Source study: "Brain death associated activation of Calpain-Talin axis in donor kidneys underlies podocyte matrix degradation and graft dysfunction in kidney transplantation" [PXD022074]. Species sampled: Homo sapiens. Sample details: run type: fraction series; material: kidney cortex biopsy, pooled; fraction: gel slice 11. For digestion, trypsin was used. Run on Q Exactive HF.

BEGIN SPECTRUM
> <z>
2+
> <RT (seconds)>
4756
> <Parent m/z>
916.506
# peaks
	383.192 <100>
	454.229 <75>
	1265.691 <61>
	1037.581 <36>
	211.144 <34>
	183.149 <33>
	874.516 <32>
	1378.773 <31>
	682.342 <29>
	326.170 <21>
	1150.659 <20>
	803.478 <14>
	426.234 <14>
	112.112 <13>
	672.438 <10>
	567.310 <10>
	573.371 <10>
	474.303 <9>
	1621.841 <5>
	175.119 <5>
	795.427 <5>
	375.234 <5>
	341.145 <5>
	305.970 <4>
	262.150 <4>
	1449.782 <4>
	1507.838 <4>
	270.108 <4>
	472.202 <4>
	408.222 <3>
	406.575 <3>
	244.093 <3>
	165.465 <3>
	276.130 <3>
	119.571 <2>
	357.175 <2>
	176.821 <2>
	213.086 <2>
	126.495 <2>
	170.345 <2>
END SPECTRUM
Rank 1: (+26)-LADGAIDLYAMVVVLSR (0.90)
Modified residues: an acetaldehyde adduct on the N-terminus | Calculated monoisotopic mass: 1830.9914 Da | Bonds covered: 15 of 16 | Source protein: Very long-chain specific acyl-CoA dehydrogenase, mitochondrial (ACADVL, P49748) | Organism: Homo sapiens | Measured neutral mass: 1830.997 Da
Ion assignments: 112.112 (a1), 175.119 (y1), 183.149 (a2), 211.144 (b2), 244.093 (int(ADG)), 262.150 (y2), 326.170 (b3), 357.175 (int(DGAI)), 375.234 (y3), 383.192 (b4), 426.234 (a5), 454.229 (b5), 474.303 (y4), 567.310 (b6), 573.371 (y5), 672.438 (y6), 682.342 (b7), 795.427 (b8), 803.478 (y7), 874.516 (y8), 1037.581 (y9), 1150.659 (y10), 1265.691 (y11), 1378.773 (y12), 1621.841 (y15)